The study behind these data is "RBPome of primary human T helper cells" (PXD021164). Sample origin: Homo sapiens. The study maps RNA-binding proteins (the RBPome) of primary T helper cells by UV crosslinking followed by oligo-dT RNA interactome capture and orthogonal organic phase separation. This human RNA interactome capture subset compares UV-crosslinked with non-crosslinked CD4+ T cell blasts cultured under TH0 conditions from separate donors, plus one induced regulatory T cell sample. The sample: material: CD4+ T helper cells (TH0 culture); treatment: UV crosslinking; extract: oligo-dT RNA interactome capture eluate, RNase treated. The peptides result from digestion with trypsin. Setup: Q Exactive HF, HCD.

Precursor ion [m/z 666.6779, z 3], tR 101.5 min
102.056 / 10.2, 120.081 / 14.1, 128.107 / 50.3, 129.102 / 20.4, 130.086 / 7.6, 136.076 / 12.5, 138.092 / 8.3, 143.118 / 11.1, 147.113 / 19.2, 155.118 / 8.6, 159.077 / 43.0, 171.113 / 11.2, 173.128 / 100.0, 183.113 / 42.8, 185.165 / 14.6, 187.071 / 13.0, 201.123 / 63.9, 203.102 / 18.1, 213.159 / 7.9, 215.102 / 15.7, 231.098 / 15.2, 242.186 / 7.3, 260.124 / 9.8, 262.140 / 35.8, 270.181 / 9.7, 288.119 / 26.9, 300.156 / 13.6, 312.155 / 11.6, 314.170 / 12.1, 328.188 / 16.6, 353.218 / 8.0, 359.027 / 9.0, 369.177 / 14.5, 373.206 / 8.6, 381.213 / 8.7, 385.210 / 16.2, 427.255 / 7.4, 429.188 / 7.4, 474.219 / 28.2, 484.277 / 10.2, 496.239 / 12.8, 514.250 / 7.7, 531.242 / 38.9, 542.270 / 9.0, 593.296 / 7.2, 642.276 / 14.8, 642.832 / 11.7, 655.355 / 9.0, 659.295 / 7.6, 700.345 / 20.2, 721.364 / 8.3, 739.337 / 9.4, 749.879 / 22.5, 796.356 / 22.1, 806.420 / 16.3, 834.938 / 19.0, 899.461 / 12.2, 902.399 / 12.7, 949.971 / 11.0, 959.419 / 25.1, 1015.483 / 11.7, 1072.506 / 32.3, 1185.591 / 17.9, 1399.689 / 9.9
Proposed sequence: VTEGLVDVILYHQPD[+57.0215]DK, 70%
Observed mass: 1997.012 Da
Peak identities: 102.056 (imm. E) | 129.102 (y1-H2O) | 130.086 (y1-NH3) | 136.076 (imm. Y) | 143.118 (int(GL-CO)) | 147.113 (y1) | 159.077 (int(EG-CO)) | 171.113 (int(GL)) | 173.128 (a2) | 183.113 (b2-H2O) | 185.165 (int(LV-CO)) | 187.071 (int(EG)) | 201.123 (b2) | 203.102 (int(TE-CO)) | 213.159 (int(LV)) | 215.102 (int(VD)) | 231.098 (int(TE)) | 262.140 (y2) | 270.181 (int(GLV)) | 288.119 (int(TEG)) | 300.156 (int(EGL)) | 312.155 (b3-H2O) | 314.170 (int(VDV)) | 328.188 (int(LVD)) | 369.177 (b4-H2O) | 385.210 (int(GLVD)) | 427.255 (int(LVDV)) | 429.188 (int(YHQ)) | 531.242 (y4) | 542.270 (int(LYHQ)) | 593.296 (y9++) | 642.276 (y5-NH3) | 642.832 (y10++) | 659.295 (y5) | 700.345 (y11++) | 749.879 (y12++) | 796.356 (y6) | 806.420 (y13++) | 834.938 (y14++) | 899.461 (y15++) | 949.971 (y16++) | 959.419 (y7) | 1072.506 (y8) | 1185.591 (y9) | 1399.689 (y11)